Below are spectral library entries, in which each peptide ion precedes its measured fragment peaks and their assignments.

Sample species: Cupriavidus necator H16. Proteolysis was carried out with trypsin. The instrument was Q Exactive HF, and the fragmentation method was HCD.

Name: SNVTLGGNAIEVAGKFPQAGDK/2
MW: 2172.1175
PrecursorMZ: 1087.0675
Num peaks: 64
175.119 5
202.083 41 b(2)
209.489 6
209.501 16
301.151 18 b(3)
304.214 5
319.161 19 y(3)
367.161 6
384.188 34 b(4)-H2O
385.171 7 b(4)-NH3
390.198 21 y(4)
402.198 30 b(4)
469.203 8 internal PQAGD
469.278 5
480.246 7
487.288 5 a(5)
497.273 21 b(5)-H2O
515.283 8 b(5)
572.305 8 b(6)
615.309 98 y(6)
629.332 6
743.370 6 b(8)
762.379 47 y(7)
796.394 8 b(9)-H2O
797.381 11 b(9)-NH3
801.420 7 y(16)++
814.406 25 b(9)
829.930 18 y(17)++
886.472 14 y(18)++
890.471 9 y(8)
892.460 6
910.467 7 b(10)-NH3
926.494 9
927.491 14 b(10)
936.995 17 y(19)++
937.496 25 y(19)++ iso1
947.495 44 y(9)
986.529 7 y(20)++
987.031 10 y(20)++ iso1
1018.532 53 y(10)
1024.615 100
1039.518 5
1044.551 9
1055.032 6
1056.537 8 b(11)
1078.059 7 parent-H2O++
1078.558 20 parent-NH3++
1117.604 31 y(11)
1155.600 6 b(12)
1228.636 9 y(12)-H2O
1246.644 55 y(12)
1359.729 33 y(13)
1430.765 19 y(14)
1541.813 7
1544.801 10 y(15)
1558.823 20 b(16)
1601.827 14 y(16)
1602.832 17 y(16) iso1
1640.844 5 y(17)-H2O
1641.833 7 y(17)-NH3
1658.850 67 y(17)
1771.932 19 y(18)
1783.927 5 b(18)
1872.983 11 y(19)
Estimated confidence: very strong

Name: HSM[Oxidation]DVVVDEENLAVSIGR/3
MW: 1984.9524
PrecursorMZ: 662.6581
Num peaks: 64
175.119 8 y(1)
200.140 4 internal NL-CO
215.103 10 internal DV
215.114 4 y(2)-NH3
217.082 4 internal DE-CO
217.133 3
225.098 3 b(2)
226.082 5 internal EN-H2O
228.134 3 internal NL
232.140 15 y(2)
244.093 6 internal EN
245.077 17 internal DE
251.121 3
259.093 5 internal EE
279.621 8
293.618 5 b(5)++
314.188 4
333.187 4
343.152 4 b(6)++
344.145 7 internal VDE
345.224 9 y(3)
355.124 4 internal EEN-H2O
373.135 4 internal EEN
374.119 9 internal DEE
392.686 5 b(7)++
431.207 4
432.256 51 y(4)
470.152 3
477.204 8
487.162 5 b(4)
488.162 8 internal DEEN
514.718 4 b(9)++
516.759 14
519.253 11
531.325 59 y(5)
558.234 3 a(5)
579.241 3 b(10)++
586.229 31 b(5)
602.362 100 y(6)
620.299 14
657.303 4 a(6)
685.297 59 b(6)
691.336 19
692.806 15 b(12)++
715.445 22 y(7)
784.366 39 b(7)
806.365 8
812.462 5 y(8)-NH3
829.489 24 y(8)
835.393 3 b(8)-CH4SO
838.406 8
899.392 27 b(8)
935.459 15
941.507 4 y(9)-NH3
953.401 15
958.529 10 y(9)
1028.436 16 b(9)
1032.508 6
1087.576 4 y(10)
1157.477 15 b(10)
1185.575 5 y(11)-NH3
1202.605 7 y(11)
1207.520 4 b(11)-CH4SO
1271.522 21 b(11)
Estimated confidence: very strong

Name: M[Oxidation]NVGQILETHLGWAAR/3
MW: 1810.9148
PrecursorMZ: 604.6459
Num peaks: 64
129.102 16
132.102 22
136.076 52
141.102 17
143.118 22 internal LG-CO
147.113 16
155.118 13
169.061 14
169.097 30
171.113 19 internal LG
173.129 26
175.119 32 y(1)
181.061 13
183.149 14
185.165 12
186.087 51 internal GQ
198.088 24 b(2)-CH4SO
199.181 12
201.123 20
203.121 13
211.144 23
217.064 41
219.134 49
245.059 26 b(2)-NH3
262.086 100 b(2)
280.130 14
282.181 17
285.156 16 internal VGQ
297.156 19 b(3)-CH4SO
299.172 30 internal GQI
317.193 15 y(3)
361.154 47 b(3)
405.722 21 y(7)++
456.245 21 y(8)++
463.289 44
463.791 48
520.767 12 y(9)++
547.836 36
560.294 86 y(5)
577.309 44 y(10)++
583.314 12 parent-CH4SO+++
633.851 30 y(11)++
640.798 12
670.879 15
673.378 52 y(6)
689.370 19 y(12)-NH3++
697.337 13
717.887 14
726.392 82 y(13)++
727.919 13
775.926 21 y(14)++
791.941 32
810.438 39 y(7)
838.436 12
857.460 13
860.427 13
911.483 48 y(8)
925.572 29
926.576 56
997.615 22
1007.497 11
1040.527 68 y(9)
1153.612 55 y(10)
1266.695 13 y(11)
Estimated confidence: very strong